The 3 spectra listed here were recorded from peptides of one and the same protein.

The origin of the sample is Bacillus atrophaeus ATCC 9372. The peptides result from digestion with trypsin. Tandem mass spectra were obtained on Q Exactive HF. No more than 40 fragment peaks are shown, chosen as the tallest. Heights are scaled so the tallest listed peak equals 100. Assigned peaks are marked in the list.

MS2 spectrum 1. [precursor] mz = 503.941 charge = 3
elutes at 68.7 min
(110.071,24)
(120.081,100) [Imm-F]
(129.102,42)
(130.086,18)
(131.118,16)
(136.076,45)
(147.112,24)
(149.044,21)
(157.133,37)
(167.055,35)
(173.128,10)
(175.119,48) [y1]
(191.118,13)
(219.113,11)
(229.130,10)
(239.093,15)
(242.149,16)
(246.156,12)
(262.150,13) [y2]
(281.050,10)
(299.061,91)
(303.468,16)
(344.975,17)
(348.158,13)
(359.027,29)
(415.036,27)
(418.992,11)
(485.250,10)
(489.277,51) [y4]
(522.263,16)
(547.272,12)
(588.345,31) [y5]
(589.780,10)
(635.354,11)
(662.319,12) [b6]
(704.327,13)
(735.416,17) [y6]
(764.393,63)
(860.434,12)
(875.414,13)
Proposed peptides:
#1 LM[Oxidation]KDSAIFVNISR (high)

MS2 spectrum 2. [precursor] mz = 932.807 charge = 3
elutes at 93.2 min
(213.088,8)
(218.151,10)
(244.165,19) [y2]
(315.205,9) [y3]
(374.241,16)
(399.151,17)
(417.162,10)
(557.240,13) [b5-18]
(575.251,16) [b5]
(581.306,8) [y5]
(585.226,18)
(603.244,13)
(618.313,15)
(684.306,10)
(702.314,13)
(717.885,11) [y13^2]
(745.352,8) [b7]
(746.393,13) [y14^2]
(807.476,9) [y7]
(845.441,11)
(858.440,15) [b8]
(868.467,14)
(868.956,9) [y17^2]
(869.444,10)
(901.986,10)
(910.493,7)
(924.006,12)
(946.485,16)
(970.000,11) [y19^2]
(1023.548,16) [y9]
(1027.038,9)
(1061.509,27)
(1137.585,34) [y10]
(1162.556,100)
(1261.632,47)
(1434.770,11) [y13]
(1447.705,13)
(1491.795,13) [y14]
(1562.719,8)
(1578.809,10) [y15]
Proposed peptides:
#1 MKDAEGLLTTGTSGPSINSELLEHAPK (high)
Probable second peptide in the scan: ETADWVTDTNIEDGVAK, charge 2, m/z 932.43; its peaks: 218.151 -> y2, 374.241 -> y4, 417.162 -> b4, 603.244 -> b5, 618.313 -> y6, 702.314 -> b6, 845.441 -> y8, 946.485 -> y9, 1061.509 -> y10, 1162.556 -> y11, 1261.632 -> y12, 1447.705 -> y13

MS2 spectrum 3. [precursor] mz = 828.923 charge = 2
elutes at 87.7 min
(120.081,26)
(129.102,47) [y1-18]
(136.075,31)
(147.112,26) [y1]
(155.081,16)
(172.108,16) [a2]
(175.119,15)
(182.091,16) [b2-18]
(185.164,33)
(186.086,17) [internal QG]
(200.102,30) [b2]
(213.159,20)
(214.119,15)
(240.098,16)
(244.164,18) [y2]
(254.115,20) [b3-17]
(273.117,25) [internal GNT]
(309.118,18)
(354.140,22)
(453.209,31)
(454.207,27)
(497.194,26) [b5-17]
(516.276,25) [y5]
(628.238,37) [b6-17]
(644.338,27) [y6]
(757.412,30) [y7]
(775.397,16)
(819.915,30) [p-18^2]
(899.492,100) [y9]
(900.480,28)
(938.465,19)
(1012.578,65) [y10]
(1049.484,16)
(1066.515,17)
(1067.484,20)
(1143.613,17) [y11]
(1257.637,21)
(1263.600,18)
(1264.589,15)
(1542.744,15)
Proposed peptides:
#1 QAAENMIAAIQGNTPK (high)

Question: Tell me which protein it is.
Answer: 2-hydroxyacid dehydrogenase (BATR1942_15240, A0ABN3ZEP6).

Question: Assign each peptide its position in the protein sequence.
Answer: MKDAEGLLTTGTSGPSINSELLEHAPK (42-68), LMKDSAIFVNISR (227-239), QAAENMIAAIQGNTPK (302-317).

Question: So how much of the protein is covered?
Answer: 56 of 324 residues (17%).